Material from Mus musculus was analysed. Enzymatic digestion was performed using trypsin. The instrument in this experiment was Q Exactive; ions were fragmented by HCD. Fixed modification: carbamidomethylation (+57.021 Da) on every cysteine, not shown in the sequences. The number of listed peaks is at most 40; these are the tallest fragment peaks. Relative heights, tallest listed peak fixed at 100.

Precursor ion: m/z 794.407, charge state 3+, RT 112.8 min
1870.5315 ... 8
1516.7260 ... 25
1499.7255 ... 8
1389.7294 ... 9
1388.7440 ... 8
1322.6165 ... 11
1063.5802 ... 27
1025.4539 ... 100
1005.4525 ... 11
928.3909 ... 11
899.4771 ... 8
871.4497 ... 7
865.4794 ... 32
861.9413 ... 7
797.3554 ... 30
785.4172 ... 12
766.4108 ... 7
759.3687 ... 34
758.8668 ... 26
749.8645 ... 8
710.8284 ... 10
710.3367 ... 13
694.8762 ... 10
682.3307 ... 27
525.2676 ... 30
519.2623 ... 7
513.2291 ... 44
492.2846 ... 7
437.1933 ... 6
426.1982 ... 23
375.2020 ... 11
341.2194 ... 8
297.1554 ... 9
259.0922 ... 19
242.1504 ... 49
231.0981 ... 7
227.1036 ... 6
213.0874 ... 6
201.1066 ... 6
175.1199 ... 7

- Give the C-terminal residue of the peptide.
  The residue is arginine (R).

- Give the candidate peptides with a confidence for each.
  GAIVPAQEVPPPTVPMDYSWAR
Chance of being right: 99%

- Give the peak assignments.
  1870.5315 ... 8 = ?
1516.7260 ... 25 = y13
1499.7255 ... 8 = ?
1389.7294 ... 9 = ?
1388.7440 ... 8 = ?
1322.6165 ... 11 = y11
1063.5802 ... 27 = ?
1025.4539 ... 100 = y8
1005.4525 ... 11 = ?
928.3909 ... 11 = y7
899.4771 ... 8 = ?
871.4497 ... 7 = ?
865.4794 ... 32 = b9
861.9413 ... 7 = ?
797.3554 ... 30 = y6
785.4172 ... 12 = ?
766.4108 ... 7 = b8
759.3687 ... 34 = y13++ 13C
758.8668 ... 26 = y13++
749.8645 ... 8 = y13-H2O++
710.8284 ... 10 = ?
710.3367 ... 13 = y12++
694.8762 ... 10 = ?
682.3307 ... 27 = y5
525.2676 ... 30 = int(PAQEV)
519.2623 ... 7 = y4
513.2291 ... 44 = y8++
492.2846 ... 7 = int(PPPTV)
437.1933 ... 6 = ?
426.1982 ... 23 = int(PAQE)
375.2020 ... 11 = ?
341.2194 ... 8 = b4
297.1554 ... 9 = int(PAQ)
259.0922 ... 19 = ?
242.1504 ... 49 = b3
231.0981 ... 7 = ?
227.1036 ... 6 = ?
213.0874 ... 6 = ?
201.1066 ... 6 = ?
175.1199 ... 7 = y1

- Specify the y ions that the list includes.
  y1, y4, y5, y6, y7, y8, y11, y12 and y13.

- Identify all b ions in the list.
  b3, b4, b8 and b9.

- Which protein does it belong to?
  ATP-citrate synthase (Acly, Q91V92), residues 798 to 819.

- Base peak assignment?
  m/z 1025.4539 corresponds to y8, i.e. the last 8 residues (PMDYSWAR), charge 1+.